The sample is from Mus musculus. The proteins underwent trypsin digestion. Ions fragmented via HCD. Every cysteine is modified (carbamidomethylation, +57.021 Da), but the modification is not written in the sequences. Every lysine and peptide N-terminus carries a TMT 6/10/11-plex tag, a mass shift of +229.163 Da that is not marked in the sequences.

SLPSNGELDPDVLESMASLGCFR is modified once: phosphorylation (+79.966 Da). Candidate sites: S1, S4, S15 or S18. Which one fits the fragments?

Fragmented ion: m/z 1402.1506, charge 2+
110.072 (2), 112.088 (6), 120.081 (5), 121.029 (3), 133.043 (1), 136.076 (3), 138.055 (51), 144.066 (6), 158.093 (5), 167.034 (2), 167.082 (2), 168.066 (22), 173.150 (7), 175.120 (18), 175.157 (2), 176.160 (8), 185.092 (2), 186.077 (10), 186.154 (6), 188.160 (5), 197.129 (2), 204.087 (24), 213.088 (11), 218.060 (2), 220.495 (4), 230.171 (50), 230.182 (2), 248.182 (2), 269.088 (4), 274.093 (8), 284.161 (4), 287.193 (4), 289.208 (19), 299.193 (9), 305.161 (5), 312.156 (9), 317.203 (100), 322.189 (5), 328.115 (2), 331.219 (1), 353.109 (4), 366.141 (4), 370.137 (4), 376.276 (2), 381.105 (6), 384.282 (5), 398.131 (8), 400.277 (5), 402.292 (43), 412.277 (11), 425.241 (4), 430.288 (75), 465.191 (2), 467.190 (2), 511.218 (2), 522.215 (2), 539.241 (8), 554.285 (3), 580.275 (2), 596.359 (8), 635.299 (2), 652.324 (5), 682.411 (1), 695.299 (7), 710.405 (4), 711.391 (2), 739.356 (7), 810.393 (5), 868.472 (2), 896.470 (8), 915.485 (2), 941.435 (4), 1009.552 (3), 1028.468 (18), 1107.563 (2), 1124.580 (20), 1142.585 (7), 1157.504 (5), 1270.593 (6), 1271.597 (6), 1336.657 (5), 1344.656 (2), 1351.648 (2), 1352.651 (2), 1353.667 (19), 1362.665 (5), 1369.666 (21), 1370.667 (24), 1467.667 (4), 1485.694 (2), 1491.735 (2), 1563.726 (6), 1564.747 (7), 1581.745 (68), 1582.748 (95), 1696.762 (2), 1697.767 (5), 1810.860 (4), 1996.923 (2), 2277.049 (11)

The modification resides on S4; written in full, SLPS[Phospho]NGELDPDVLESMASLGCFR. There is a fit between b1 at 317.203 and b2 at 430.288 and S4, and none between b1 at 317.203 and b2 at 430.288 and S1. Checked against y9 at 1028.468, y12 at 1369.666 and y14 at 1581.745: S4 fits, no fit for S15. The observation of y9 at 1028.468, y12 at 1369.666 and y14 at 1581.745 is consistent with S4 and inconsistent with S18.

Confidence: 99%
Assignments: 317.20 b1 | 1582.75 y14 isotope | 430.29 b2 | 1581.75 y14 | 230.17 whole tag | 402.29 a2 | 1370.67 y12 isotope | 1369.67 y12 | 1124.58 b9-H3PO4 | 289.21 a1 | 175.12 y1 | 1028.47 y9 | 412.28 b2-H2O | 213.09 int(DP) | 312.16 int(PDV) | 539.24 y4 | 896.47 b7-H3PO4 | 596.36 b4-H3PO4 | 739.36 y6 | 112.09 immonium R-NH3 | 1271.60 y11 isotope | 1270.59 y11 | 1563.73 y14-H2O | 305.16 y2-NH3 | 158.09 y1-NH3 | 1336.66 b11-H3PO4 | 1157.50 y10 | 652.32 y5 | 810.39 y7 | 120.08 immonium F | 322.19 y2 | 941.44 y8 | 710.41 b5-H3PO4 | 425.24 int(PDVL) | 1467.67 y13-NH3 | 554.29 int(PDVLE) | 1009.55 b8-H3PO4 | 635.30 y5-NH3 | 328.12 int(DPD) | 185.09 int(DP-CO) | 1352.65 y12-NH3 | 465.19 y3-NH3 | 522.22 y4-NH3 | 1696.76 y15 | 218.06 int(GC) | 1351.65 y12-H2O | 133.04 immonium C(cam)